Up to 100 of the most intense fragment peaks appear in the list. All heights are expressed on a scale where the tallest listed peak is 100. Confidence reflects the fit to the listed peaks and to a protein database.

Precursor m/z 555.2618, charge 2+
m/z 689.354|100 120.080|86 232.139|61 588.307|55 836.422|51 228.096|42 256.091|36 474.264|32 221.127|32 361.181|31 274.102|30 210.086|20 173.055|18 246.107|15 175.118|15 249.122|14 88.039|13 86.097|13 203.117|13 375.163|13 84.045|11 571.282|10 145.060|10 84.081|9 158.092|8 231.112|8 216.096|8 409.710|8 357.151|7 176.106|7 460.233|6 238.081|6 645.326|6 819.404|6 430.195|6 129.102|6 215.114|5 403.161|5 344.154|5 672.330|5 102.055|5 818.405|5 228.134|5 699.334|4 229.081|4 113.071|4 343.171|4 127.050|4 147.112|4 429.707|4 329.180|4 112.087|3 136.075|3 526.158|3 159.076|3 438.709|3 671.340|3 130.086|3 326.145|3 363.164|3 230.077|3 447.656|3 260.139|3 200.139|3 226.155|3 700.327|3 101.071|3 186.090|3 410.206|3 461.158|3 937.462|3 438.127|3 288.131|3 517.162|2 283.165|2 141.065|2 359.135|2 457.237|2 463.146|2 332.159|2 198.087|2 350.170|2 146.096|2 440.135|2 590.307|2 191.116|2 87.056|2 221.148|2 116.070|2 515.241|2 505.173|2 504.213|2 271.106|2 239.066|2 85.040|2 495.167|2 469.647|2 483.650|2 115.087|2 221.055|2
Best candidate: DGTFTNLEGR, 99%
Mods: none
Elemental formula: C46H72N14O18
Intensity explained: 75%
Backbone bonds with an ion: 8 of 9
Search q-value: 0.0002
Protein: Putative NADH-quinone oxidoreductase, subunit G (NITMOv2_0163, A0A0K2G6N0)
Position in protein: 684-693
Protein's organism: Nitrospira moscoviensis
Measured neutral mass: 1108.509 Da
Peak identities: 84.05: E-H2O immonium, 86.10: L/I immonium, 87.06: N immonium, 88.04: a1, 102.06: E immonium, 112.09: R-NH3 immonium, 120.08: F immonium, 141.07: internal-GT-H2O, 145.06: a2, 158.09: y1-NH3, 159.08: internal-GT, 173.06: b2, 175.12: y1, 198.09: internal-TN-H2O, 200.14: internal-NL-CO, 215.11: y2-NH3, 216.10: internal-TN, 221.13: internal-TF-CO, 228.13: internal-NL, 231.11: internal-TF-H2O, 232.14: y2, 246.11: a3, 249.12: internal-TF, 256.09: b3-H2O, 274.10: b3, 329.18: internal-TNL, 332.16: internal-TFT-H2O, 343.17: y3-H2O, 344.15: y3-NH3, 350.17: internal-TFT, 361.18: y3, 363.16: internal-FTN, 403.16: b4-H2O, 409.71: y7-H2O++, 410.21: y7-NH3++, 457.24: y4-NH3, 460.23: y8-H2O++, 474.26: y4, 571.28: y5-NH3, 588.31: y5, 671.34: y6-H2O, 672.33: y6-NH3, 689.35: y6, 818.41: y7-H2O, 836.42: y7, 937.46: y8

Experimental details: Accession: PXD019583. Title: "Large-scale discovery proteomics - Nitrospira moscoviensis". Sample species: Nitrospira moscoviensis. Sample details: run type: fraction series; strain: M-1; genome: NZ_CP011801.1; material: cells; medium: NOB mineral salts medium with nitrite; setting: membrane bioreactor, steady state; extract: soluble protein fraction, high pH reversed-phase fractionated; fraction: high pH fraction 2. Proteolysis: trypsin. MS used: Q Exactive.